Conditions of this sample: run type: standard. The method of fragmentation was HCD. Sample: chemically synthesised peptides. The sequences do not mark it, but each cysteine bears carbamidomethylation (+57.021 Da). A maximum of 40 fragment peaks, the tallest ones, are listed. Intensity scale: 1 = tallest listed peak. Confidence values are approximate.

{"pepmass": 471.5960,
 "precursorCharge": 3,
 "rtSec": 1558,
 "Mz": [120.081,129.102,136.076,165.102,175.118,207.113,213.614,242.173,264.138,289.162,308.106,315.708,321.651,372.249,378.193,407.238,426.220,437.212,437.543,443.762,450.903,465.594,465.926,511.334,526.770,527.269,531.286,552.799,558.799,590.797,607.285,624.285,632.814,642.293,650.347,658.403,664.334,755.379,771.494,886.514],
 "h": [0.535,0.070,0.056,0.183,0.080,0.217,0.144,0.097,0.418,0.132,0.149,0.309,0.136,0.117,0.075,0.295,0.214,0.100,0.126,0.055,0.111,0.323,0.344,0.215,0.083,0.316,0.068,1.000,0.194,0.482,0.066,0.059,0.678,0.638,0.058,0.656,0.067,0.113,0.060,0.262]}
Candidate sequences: {"LGRAIFIDTHNR": "confident, 99%"}
PTMs: none
Precursor mass error: -1.6 ppm
Intensity explained: 52%
Backbone bonds with an ion: 8 of 11
Ion assignments: 175.12 (y1), 289.16 (y2), 426.22 (y3), 213.61 (y3 2+), 527.27 (y4), 264.14 (y4 2+), 642.29 (y5), 321.65 (y5 2+), 755.38 (y6), 378.19 (y6 2+), 650.35 (y11 2+), 511.33 (b5), 658.40 (b6), 771.49 (b7), 886.51 (b8), 443.76 (b8 2+), 624.29 (y5-H2O), 465.59 (precursor-H2O 3+), 120.08 (immonium F), 465.93 (precursor-H2O 3+ 13C)